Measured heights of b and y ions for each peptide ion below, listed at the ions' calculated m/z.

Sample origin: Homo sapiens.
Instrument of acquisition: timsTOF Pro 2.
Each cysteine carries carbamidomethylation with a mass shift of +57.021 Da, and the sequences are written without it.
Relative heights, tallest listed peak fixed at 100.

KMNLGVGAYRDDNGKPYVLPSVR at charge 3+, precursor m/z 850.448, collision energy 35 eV
529.82:14% y9 2+
643.36:34% b6
810.40:71% b15 2+
930.54:50% y8
940.46:91% b17 2+
1032.04:30% y19 2+
1229.70:100% y11
1320.64:33% b12

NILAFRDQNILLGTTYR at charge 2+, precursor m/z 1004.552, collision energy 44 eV
341.22:72% b3
412.26:74% b4
597.30:100% y5
715.42:58% b6
1050.59:21% y9
1293.68:43% y11

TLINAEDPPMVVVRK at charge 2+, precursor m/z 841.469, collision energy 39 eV
513.30:50% b5
600.42:100% y5
757.37:66% b7
828.51:61% y7
925.57:55% y8
1354.71:100% y12

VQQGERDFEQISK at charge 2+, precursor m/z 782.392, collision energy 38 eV
234.14:19% y2
347.23:95% y3
475.29:89% y4
604.33:100% y5
698.36:34% b6
866.43:45% y7
1089.50:59% b9
1208.59:48% y10
1217.55:94% b10
1330.64:80% b11
1417.67:34% b12

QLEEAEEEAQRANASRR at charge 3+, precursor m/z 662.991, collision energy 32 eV
242.15:14% b2
371.19:39% b3
415.74:22% y7 2+
479.77:25% y8 2+
489.29:10% y4
500.24:19% b4
515.29:25% y9 2+
571.27:45% b5
579.81:76% y10 2+
603.33:31% y5
644.33:39% y11 2+
657.30:19% b11 2+
674.37:18% y6
700.31:24% b6
708.85:31% y12 2+
744.37:5% y13 2+
808.89:100% y14 2+
873.41:59% y15 2+
906.93:38% b16 2+
929.95:51% y16 2+
1313.60:6% b11

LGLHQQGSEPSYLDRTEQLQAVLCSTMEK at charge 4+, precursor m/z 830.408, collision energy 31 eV
378.16:29% y6 2+
434.70:36% y7 2+
475.74:28% b9 2+
484.23:13% y8 2+
567.78:15% b11 2+
583.78:46% y10 2+
649.31:13% b12 2+
734.39:72% b7
755.31:72% y6
841.42:60% b15 2+
950.47:11% b9
956.46:99% b17 2+
967.46:25% y8
1011.50:13% y17 2+
1020.49:100% b18 2+
1038.50:52% y9
1077.03:39% b19 2+
1166.55:32% y10
1176.58:41% b21 2+
1185.08:32% y20 2+
1226.12:28% b22 2+
1282.66:63% b23 2+
1456.71:32% b26 2+

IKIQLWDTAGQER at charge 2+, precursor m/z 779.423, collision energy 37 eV
242.19:39% b2
355.27:49% b3
483.33:56% b4
489.24:32% y4
560.28:32% y5
596.41:64% b5
661.33:39% y6
776.35:53% y7
782.49:34% b6
897.52:39% b7
962.43:100% y8
1075.52:62% y9
1203.58:35% y10
1316.66:32% y11
1444.75:9% y12

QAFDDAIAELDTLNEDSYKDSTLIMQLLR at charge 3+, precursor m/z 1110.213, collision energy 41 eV
347.17:81% b3
462.20:25% b4
529.35:37% y4
577.23:46% b5
648.26:37% b6
660.39:18% y5
761.35:70% b7
773.47:67% y6
784.43:68% y13 2+
886.55:18% y7
906.46:100% y15 2+
963.49:25% y16 2+
1184.61:93% y20 2+
1249.13:44% y21 2+
1284.65:77% y22 2+
1290.58:37% b12
1335.13:75% b24 2+
1341.19:67% y23 2+
1376.71:75% y24 2+
1434.22:67% y25 2+
1565.27:18% y27 2+

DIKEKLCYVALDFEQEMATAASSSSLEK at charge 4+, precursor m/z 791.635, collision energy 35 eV
389.24:25% y3
476.27:41% y4
486.26:34% b4
525.77:20% b8 2+
526.27:29% y11 2+
563.30:40% y5
575.30:43% b9 2+
591.79:51% y12 2+
610.82:35% b10 2+
650.34:44% y6
656.31:16% y13 2+
667.36:7% b11 2+
724.88:42% b12 2+
727.43:28% b6
737.37:47% y7
798.41:33% b13 2+
808.40:100% y8
862.93:20% b14 2+
879.44:34% y9
926.96:59% b15 2+
980.49:85% y10
991.48:33% b16 2+
1007.97:16% y19 2+
1051.53:41% y11
1057.00:15% b17 2+
1057.50:9% y20 2+
1092.52:16% b18 2+
1149.60:18% b9
1178.56:20% b20 2+
1182.57:21% y12
1220.63:41% b10
1311.61:22% y13
1333.72:38% b11

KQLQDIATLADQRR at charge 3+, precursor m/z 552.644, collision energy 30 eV
522.30:14% y9 2+
574.31:22% y4
643.84:10% y11 2+
645.34:49% y5
700.39:100% y12 2+
859.47:14% y7

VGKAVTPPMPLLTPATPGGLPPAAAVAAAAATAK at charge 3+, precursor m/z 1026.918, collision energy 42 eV
327.20:26% b7 2+
390.23:21% y4
532.31:21% y6
556.35:45% b6
590.84:100% y14 2+
647.38:31% y15 2+
653.38:39% b13 2+
653.40:45% b7
674.38:19% y8
737.43:10% b15 2+
750.45:10% b8
752.93:48% y18 2+
773.45:25% y9
787.95:23% b16 2+
803.45:48% y19 2+
844.49:38% y10
881.49:21% b9
887.50:22% y21 2+
915.53:21% y11
950.04:41% b20 2+
994.56:34% y23 2+
998.57:9% b21 2+
1082.61:37% b23 2+
1083.62:36% y13
1091.63:32% b11
1099.63:23% y25 2+
1180.67:24% y14
1204.71:22% b12
1262.20:11% y28 2+
1305.76:59% b13
1309.74:48% b29 2+
1312.73:10% y29 2+
1504.85:21% y18
1574.90:20% b16

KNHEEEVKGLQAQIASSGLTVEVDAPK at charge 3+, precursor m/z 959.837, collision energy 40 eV
430.23:17% y4
509.25:59% b4
638.29:36% b5
682.35:49% b12 2+
858.46:59% y8
881.96:38% b16 2+
953.98:44% b18 2+
1115.59:43% y11
1185.13:78% y23 2+
1202.63:19% y12
1273.66:100% y13
1282.15:46% b24 2+
1386.75:35% y14